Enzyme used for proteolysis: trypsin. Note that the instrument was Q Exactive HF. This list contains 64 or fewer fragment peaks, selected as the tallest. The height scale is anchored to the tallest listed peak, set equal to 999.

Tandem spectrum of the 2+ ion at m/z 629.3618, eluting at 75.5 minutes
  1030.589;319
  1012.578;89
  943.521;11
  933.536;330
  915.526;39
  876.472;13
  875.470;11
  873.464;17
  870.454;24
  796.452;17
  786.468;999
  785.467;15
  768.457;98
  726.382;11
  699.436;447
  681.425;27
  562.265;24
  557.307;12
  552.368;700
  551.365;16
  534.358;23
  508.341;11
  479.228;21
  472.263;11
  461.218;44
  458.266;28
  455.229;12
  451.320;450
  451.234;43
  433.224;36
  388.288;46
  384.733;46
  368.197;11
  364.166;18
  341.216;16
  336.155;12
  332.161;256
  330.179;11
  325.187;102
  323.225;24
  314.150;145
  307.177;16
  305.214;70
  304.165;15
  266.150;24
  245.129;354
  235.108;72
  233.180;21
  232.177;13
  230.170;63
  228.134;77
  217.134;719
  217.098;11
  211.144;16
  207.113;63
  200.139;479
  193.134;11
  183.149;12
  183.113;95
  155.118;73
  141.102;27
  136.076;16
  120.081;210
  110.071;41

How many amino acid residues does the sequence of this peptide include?
Residue count: 8.

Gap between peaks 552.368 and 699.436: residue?
Delta = 147.068; match: phenylalanine (F) (residue mass 147.068).

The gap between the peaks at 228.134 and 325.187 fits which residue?
Taking the difference yields 97.053, in agreement with proline (P), residue mass 97.053.

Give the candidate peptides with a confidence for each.
NLPFSFTK(tmtpro)
Confidence in the match: near certain, 99%

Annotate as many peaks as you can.
* 451.320 = y_1
* 552.368 = y_2
* 699.436 = y_3
* 786.468 = y_4
* 933.536 = y_5
* 1030.589 = y_6
* 228.134 = b_2
* 325.187 = b_3
* 534.358 = y_2-H2O
* 681.425 = y_3-H2O
* 768.457 = y_4-H2O
* 384.733 = y_4-H2O(2+)
* 915.526 = y_5-H2O
* 458.266 = y_5-H2O(2+)
* 1012.578 = y_6-H2O
* 307.177 = b_3-H2O
* 455.229 = b_4-NH3
* 200.139 = a_2
* 183.149 = internal LP-CO
* 207.113 = internal FS-CO
* 211.144 = internal LP
* 217.098 = internal FS-H2O
* 217.134 = internal PF-CO
* 235.108 = internal FS
* 245.129 = internal PF
* 314.150 = internal PFS-H2O
* 332.161 = internal PFS
* 336.155 = internal SFT
* 479.228 = internal PFSF
* 120.081 = immonium F
* 305.214 = intact tag

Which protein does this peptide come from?
Leucine-rich repeat-containing protein 7 (Lrrc7, P70587), residues 382 to 389; the same sequence is also encoded elsewhere (other genes: 6).

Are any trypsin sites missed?
Zero missed sites.